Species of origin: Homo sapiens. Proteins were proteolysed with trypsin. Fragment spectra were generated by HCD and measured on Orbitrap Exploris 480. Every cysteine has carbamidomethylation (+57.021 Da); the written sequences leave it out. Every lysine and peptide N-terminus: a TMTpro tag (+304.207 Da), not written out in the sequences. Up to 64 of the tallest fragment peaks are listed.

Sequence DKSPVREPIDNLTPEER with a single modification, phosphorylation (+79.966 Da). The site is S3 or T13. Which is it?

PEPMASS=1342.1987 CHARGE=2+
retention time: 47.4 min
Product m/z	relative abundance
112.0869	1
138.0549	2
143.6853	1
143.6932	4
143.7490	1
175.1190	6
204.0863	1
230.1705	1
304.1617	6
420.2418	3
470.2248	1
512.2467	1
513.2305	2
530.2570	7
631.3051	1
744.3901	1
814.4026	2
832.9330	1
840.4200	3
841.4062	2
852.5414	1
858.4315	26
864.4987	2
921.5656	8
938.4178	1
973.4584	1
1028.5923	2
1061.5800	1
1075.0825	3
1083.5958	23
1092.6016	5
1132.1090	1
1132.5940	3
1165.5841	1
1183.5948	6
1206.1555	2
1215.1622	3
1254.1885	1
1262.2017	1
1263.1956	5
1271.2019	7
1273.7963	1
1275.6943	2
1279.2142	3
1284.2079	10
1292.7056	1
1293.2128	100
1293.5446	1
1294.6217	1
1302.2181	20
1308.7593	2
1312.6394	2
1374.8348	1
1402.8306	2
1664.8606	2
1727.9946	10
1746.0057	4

S3 is the site: DKS[+79.9663]PVREPIDNLTPEER. Judged by y(7) at 858.4315, y(10) at 1183.5948 and y(11) at 1312.6394, the fit is to S3 and not to T13.

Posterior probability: 99%
Assigned peaks:
175.1190,y(1)
304.1617,y(2)
530.2570,y(4)
631.3051,y(5)
744.3901,y(6)
858.4315,y(7)
973.4584,y(8)
1183.5948,y(10)
1312.6394,y(11)
1664.8606,y(14)
832.9330,y(14)²⁺
1132.5940,y(16)²⁺
420.2418,b(1)
852.5414,b(2)
512.2467,y(4)-H2O
513.2305,y(4)-NH3
840.4200,y(7)-H2O
841.4062,y(7)-NH3
1165.5841,y(10)-H2O
1294.6217,y(11)-H2O
1083.5958,y(16)-H3PO4²⁺
921.5656,b(3)-H3PO4
1273.7963,b(6)-H3PO4
1402.8306,b(7)-H3PO4
1727.9946,b(10)-H3PO4
864.4987,b(10)-H3PO4²⁺
1028.5923,b(13)-H3PO4²⁺
1206.1555,b(16)-H3PO4²⁺
1293.2128,parent-H3PO4²⁺
112.0869,Imm-R-NH3